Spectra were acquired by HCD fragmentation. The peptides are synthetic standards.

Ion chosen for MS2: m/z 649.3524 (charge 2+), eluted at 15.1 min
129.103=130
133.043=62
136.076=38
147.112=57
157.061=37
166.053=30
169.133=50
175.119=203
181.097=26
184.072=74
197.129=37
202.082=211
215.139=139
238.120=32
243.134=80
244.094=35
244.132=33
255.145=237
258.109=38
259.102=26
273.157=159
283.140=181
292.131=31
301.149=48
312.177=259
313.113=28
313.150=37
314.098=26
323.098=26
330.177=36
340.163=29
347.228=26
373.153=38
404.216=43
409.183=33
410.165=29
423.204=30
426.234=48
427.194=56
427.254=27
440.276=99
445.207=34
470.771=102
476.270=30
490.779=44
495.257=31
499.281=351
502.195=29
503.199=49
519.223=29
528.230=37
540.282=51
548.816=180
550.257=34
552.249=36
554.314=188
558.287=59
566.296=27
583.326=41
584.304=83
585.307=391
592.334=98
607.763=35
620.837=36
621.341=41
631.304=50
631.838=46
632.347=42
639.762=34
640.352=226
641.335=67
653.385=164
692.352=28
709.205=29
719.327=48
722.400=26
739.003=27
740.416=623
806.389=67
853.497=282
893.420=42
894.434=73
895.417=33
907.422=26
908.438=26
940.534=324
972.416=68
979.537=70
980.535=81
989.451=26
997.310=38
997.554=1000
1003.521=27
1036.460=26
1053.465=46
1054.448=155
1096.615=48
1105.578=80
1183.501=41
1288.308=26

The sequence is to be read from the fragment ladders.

Precursor at m/z 649.3524 and 2+, hence neutral mass 1296.690 Da.

y ladder from the C-terminus, baseline water + proton = 19.018:
y1 175.119: +156.101 = R
y2 312.177: +137.058 = H
y3 440.276: +128.099 = K
y4 554.314: +114.038 = N
y5 653.385: +99.071 = V
y6 740.416: +87.031 = S
y7 853.497: +113.081 = L/I
y8 940.534: +87.037 = S
y9 997.554: +57.020 = G
y10 1096.615: +99.061 = V
Final y -> MH+: 201.08 = a gap (could be N + S, in either order)

The b series goes from the N-terminus, and its starting value is a proton (1.007):
b ion 202.082: +201.075 = a gap (could be N + S, in either order)
b ion 301.149: +99.067 = V
b ion 445.207: +144.058 = a gap (could be G + S, in either order)
b ion 558.287: +113.080 = L/I

That gives <201.075>VGSLSVNKHR; these steps do not settle the rest. Leu and Ile weigh the same, so both are written L.

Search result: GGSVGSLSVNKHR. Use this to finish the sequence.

Gap 201.075 -> GGS (201.075)
Calculated mass 1296.690 Da; observed 1296.690 Da.

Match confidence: high, 99%
Identified fragments: [(175.119, "y1+"), (184.072, "b3-H2O+"), (202.082, "b3+"), (273.157, "a4+"), (283.140, "b4-H2O+"), (301.149, "b4+"), (312.177, "y2+"), (340.163, "b5-H2O+"), (427.194, "b6-H2O+"), (427.254, "y7++"), (440.276, "y3+"), (445.207, "b6+"), (470.771, "y8++"), (499.281, "y9++"), (540.282, "b7-H2O+"), (548.816, "y10++"), (554.314, "y4+"), (558.287, "b7+"), (583.326, "y11-H2O++"), (592.334, "y11++"), (620.837, "y12++"), (621.341, "y12++ iso1"), (640.352, "precursor-H2O++"), (653.385, "y5+"), (722.400, "y6-H2O+"), (740.416, "y6+"), (853.497, "y7+"), (940.534, "y8+"), (979.537, "y9-H2O+"), (980.535, "y9-NH3+"), (997.554, "y9+"), (1096.615, "y10+"), (1105.578, "b12-H2O+")]